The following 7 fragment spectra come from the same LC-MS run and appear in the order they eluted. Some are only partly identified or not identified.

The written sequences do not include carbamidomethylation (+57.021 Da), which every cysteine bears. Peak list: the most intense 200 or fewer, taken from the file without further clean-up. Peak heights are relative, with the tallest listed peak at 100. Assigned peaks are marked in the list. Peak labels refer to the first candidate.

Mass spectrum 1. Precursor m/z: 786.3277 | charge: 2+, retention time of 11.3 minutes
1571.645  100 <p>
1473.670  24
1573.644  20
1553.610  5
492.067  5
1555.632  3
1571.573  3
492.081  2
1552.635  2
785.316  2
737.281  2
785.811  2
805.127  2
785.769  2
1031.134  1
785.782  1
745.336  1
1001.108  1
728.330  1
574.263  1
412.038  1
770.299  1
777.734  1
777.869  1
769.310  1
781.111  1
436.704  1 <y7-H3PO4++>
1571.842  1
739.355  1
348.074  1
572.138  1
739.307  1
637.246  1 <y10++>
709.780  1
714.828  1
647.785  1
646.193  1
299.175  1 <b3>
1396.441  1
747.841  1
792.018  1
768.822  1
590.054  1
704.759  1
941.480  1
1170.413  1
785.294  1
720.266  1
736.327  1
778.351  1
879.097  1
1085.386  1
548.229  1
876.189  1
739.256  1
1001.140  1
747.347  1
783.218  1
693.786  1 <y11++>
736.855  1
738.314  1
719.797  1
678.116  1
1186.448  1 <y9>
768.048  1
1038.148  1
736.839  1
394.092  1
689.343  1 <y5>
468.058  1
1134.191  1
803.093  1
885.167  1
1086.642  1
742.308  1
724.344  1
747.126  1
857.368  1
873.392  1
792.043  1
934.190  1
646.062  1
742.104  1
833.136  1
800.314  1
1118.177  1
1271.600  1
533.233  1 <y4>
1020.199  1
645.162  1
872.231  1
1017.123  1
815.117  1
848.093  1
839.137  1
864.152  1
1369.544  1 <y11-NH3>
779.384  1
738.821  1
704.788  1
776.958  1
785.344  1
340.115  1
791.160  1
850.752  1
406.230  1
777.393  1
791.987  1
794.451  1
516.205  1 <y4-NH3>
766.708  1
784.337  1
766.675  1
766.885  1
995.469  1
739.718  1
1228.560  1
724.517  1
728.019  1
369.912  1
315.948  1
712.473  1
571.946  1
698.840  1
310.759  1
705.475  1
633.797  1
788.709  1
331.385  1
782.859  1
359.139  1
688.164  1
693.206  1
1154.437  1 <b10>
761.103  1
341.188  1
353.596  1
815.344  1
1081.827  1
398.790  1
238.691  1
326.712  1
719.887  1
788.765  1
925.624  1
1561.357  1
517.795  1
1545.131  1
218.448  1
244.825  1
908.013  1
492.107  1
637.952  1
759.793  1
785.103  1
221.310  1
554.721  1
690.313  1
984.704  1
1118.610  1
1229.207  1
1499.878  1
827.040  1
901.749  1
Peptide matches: {"NALSSENS[+79.9663]RDENR": "long shot", "NALS[+79.9663]SENSRDENR": "long shot", "NALSS[+79.9663]ENSRDENR": "long shot"}
Observed mass: 1570.641 Da

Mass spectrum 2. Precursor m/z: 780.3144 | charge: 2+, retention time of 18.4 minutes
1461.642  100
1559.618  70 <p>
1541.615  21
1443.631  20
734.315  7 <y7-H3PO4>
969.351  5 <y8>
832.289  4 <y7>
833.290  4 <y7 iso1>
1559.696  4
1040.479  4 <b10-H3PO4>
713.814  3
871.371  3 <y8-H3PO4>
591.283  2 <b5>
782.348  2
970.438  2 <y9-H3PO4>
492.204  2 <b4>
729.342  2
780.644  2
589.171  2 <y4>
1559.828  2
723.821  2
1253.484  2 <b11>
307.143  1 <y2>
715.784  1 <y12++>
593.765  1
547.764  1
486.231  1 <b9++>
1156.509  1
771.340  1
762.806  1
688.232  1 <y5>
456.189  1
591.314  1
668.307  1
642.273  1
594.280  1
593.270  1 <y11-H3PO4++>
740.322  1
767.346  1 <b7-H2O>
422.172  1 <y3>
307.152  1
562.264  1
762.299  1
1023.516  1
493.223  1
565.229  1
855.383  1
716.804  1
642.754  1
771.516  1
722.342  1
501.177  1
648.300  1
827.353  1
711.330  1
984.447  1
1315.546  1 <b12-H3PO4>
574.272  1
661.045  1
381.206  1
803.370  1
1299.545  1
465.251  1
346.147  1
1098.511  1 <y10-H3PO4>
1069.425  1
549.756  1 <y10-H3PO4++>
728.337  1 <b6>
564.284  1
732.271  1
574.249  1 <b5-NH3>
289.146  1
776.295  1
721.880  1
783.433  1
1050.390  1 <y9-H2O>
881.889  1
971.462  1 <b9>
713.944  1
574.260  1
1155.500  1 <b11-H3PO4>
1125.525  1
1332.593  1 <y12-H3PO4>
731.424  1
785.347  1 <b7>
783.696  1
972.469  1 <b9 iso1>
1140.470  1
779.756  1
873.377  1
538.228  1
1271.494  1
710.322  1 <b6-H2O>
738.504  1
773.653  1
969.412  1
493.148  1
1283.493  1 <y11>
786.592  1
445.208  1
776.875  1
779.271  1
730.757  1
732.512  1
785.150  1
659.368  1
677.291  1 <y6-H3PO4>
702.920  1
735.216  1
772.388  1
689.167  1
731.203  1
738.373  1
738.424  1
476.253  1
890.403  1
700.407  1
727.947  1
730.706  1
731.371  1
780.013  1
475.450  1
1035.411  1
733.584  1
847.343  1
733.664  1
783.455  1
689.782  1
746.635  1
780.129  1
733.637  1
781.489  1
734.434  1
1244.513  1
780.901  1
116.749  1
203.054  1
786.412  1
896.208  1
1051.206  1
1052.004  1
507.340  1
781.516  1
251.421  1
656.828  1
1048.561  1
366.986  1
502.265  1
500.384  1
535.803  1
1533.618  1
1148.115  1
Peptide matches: {"EFSQVHGSVS[+79.9663]DCK": "very likely"}
Calculated monoisotopic mass: 1558.6123 Da
Error: +1.2 ppm
Observed mass: 1558.614 Da

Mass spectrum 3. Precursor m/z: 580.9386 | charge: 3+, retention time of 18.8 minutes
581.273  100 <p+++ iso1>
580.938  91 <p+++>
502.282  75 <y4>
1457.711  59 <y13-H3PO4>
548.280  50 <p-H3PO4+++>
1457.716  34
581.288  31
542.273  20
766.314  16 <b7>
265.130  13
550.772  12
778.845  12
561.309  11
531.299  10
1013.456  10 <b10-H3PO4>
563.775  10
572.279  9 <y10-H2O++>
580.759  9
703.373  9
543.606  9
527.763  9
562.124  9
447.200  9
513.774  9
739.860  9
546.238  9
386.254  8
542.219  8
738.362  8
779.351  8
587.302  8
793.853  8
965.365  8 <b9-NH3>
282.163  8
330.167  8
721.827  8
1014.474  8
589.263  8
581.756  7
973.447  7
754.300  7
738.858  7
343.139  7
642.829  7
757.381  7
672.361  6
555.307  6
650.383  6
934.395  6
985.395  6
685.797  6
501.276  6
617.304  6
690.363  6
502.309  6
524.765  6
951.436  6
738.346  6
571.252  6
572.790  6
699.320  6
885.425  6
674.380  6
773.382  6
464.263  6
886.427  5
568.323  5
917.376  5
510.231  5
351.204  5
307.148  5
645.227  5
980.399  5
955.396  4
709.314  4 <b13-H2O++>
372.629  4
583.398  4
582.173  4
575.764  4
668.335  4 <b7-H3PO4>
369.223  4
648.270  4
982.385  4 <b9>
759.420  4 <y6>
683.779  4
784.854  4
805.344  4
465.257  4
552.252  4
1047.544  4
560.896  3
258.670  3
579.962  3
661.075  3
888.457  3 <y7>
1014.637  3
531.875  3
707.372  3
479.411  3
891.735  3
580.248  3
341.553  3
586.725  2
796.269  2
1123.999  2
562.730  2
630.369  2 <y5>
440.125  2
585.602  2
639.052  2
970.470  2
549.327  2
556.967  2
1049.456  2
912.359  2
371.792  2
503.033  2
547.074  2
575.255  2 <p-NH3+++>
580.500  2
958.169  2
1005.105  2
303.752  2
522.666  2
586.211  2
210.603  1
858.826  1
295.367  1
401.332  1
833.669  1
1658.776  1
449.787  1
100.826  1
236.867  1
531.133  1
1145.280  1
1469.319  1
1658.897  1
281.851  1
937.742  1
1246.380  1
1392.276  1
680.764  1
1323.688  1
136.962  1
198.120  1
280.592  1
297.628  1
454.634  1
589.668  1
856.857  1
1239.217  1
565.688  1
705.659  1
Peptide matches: {"GKNS[+79.9663]IDASEEKPVMR": "likely", "GKNSIDAS[+79.9663]EEKPVMR": "long shot"}
Observed mass: 1739.794 Da

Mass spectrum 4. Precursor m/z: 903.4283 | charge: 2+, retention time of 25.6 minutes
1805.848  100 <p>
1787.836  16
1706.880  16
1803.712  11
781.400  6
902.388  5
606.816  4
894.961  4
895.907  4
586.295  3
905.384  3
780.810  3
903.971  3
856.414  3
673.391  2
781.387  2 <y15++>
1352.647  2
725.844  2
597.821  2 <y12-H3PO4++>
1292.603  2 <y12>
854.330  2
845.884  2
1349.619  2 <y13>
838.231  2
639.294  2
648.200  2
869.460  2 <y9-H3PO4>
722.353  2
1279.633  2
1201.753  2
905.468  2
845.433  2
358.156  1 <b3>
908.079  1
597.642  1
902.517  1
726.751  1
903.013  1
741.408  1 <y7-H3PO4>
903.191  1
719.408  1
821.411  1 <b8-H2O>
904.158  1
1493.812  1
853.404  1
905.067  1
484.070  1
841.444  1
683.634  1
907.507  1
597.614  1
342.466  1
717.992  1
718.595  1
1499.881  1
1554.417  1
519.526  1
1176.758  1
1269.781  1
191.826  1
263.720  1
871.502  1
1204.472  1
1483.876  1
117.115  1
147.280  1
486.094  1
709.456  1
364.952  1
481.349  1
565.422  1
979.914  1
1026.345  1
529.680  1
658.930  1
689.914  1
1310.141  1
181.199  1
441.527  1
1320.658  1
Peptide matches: {"EDLVGPEVGAS[+79.9663]PQSGRK": "toss-up", "EDLVGPEVGASPQS[+79.9663]GRK": "long shot"}
Observed mass: 1804.842 Da

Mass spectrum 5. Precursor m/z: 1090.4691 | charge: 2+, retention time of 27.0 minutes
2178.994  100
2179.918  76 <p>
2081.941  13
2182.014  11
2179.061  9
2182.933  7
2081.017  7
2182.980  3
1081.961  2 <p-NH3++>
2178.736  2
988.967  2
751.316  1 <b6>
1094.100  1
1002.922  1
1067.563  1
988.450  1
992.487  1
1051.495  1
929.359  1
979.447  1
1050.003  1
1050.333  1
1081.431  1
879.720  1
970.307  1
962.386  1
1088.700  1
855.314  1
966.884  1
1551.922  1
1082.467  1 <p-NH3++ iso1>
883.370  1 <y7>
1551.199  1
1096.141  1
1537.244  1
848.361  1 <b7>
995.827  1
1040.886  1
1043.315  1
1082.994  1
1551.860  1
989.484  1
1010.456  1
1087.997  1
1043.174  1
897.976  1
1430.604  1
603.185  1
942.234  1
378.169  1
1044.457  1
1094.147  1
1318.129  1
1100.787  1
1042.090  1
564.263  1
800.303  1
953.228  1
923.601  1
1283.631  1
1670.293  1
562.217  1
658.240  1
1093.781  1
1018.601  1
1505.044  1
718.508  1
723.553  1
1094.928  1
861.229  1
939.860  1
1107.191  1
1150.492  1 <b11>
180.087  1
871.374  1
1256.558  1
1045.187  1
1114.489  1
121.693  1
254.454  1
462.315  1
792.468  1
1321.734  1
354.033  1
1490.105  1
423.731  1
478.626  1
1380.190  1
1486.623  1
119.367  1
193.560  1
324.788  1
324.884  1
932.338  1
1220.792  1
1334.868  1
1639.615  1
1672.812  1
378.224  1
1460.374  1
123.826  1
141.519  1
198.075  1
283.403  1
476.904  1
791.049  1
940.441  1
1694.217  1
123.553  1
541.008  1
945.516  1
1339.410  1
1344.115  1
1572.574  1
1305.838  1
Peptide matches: {"GQLERS[+79.9663]PSGSAFGS[+79.9663]QENLR": "long shot", "GQLERS[+79.9663]PSGS[+79.9663]AFGSQENLR": "long shot", "GQLERS[+79.9663]PS[+79.9663]GSAFGSQENLR": "long shot"}
Observed mass: 2178.924 Da

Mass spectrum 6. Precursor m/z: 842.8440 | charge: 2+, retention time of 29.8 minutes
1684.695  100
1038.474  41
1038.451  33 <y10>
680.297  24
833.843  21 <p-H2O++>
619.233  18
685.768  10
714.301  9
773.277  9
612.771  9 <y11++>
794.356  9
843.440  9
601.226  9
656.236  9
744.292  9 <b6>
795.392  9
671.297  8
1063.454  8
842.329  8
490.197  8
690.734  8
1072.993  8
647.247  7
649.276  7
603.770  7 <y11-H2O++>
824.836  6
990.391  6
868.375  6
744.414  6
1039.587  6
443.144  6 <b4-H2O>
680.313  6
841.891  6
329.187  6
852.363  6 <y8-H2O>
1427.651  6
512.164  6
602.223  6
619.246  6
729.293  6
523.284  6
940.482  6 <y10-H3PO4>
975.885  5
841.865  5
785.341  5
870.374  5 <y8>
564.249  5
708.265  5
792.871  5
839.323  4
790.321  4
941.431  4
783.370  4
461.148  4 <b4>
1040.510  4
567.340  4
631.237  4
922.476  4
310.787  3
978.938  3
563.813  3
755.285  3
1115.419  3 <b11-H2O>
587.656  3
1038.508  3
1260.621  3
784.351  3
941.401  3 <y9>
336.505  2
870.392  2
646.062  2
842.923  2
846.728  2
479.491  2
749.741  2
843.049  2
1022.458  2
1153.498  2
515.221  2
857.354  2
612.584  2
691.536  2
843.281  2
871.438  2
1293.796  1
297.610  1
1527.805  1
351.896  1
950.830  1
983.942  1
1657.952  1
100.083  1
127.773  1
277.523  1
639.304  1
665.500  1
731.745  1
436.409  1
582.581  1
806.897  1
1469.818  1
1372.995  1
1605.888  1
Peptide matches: {"EESDWPASGSSS[+79.9663]PLR": "toss-up", "EESDWPASGS[+79.9663]SSPLR": "long shot", "EESDWPASGSS[+79.9663]SPLR": "long shot", "EESDWPAS[+79.9663]GSSSPLR": "long shot"}
Observed mass: 1683.673 Da

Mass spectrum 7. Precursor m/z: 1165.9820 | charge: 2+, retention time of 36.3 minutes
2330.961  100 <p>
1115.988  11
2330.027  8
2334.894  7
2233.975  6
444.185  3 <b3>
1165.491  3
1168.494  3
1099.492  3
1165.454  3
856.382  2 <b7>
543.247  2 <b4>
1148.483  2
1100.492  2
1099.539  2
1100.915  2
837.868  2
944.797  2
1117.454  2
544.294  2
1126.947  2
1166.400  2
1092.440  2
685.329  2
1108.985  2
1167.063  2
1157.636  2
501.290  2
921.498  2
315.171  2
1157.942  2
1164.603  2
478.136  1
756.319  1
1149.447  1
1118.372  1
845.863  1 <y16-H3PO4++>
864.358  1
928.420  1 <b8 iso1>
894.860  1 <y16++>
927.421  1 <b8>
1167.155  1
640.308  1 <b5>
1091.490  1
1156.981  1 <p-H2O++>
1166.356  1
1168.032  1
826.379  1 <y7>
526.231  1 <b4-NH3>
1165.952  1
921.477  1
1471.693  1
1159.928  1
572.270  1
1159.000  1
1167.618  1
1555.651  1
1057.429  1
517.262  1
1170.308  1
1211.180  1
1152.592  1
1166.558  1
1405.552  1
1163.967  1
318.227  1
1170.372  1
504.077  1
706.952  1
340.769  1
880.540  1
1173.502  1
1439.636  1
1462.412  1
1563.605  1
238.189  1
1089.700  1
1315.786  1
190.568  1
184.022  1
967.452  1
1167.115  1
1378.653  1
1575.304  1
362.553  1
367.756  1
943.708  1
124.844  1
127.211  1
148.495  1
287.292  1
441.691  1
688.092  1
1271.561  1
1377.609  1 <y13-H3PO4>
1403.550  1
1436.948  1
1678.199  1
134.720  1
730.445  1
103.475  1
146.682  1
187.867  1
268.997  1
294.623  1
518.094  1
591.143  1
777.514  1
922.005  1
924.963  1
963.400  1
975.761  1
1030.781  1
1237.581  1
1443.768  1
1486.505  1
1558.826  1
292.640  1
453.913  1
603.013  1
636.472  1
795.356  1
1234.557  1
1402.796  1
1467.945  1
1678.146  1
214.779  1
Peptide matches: {"QWEVPDTASECDSLNS[+79.9663]SIGR": "toss-up", "QWEVPDTASECDSLNSS[+79.9663]IGR": "toss-up"}
Observed mass: 2329.949 Da

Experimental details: The biological material was derived from Homo sapiens. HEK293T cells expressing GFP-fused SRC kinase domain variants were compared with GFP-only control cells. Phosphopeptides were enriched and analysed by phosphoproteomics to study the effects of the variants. Recorded for this sample: strain: HEK293T; material: cell lysate; extract: TiO2 phosphopeptide enrichment; genotype: GFP only (control). Digestion enzyme: trypsin.